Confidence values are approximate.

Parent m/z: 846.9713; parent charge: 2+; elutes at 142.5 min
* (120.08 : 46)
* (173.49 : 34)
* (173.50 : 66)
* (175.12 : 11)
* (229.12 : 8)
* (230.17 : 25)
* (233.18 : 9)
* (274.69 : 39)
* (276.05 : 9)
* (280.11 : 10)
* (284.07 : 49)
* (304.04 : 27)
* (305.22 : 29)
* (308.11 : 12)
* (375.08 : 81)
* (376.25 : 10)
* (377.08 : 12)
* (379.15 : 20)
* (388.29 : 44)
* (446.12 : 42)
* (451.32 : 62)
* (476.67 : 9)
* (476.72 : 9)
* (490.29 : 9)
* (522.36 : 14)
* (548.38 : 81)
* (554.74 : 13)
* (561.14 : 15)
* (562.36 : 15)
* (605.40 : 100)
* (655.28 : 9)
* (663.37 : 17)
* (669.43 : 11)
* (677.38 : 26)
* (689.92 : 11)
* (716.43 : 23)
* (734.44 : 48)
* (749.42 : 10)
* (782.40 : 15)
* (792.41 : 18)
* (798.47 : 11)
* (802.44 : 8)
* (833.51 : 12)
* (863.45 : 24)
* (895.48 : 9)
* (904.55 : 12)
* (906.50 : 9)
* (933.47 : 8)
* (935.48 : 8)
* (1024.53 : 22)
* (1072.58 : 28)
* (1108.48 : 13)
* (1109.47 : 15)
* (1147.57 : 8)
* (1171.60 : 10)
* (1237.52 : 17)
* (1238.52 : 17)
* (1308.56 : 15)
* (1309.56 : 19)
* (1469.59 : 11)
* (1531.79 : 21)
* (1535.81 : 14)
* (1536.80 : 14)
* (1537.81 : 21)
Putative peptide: [+304.2071]-ANYELEFAK[+304.2071]
Reliability: 90%
Chemical formula: C66[13C]14H123N13[15N]4O22
Theoretical neutral mass: 1691.9380 Da
Precursor mass error: -5.9 ppm
Bond coverage: 7 of 8
Source protein: GEM-interacting protein (Gmip, Q6PGG2)
Measured neutral mass: 1691.928 Da
Fragment assignments:
ion	m/z
y(1)+	451.32
y(2)+	522.36
y(3)+	669.43
y(4)+	798.47
b(1)+	376.25
b(2)+	490.29
b(4)+	782.40
b(5)+	895.48
b(6)+	1024.53
b(7)+	1171.60
immonium F	120.08
tag ion	305.22

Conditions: Organism: Mus musculus. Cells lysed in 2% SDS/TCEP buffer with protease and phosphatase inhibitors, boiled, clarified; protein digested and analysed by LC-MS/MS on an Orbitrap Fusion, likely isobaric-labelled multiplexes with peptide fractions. Protein digestion was performed with trypsin. Acquisition: HCD on Orbitrap Fusion.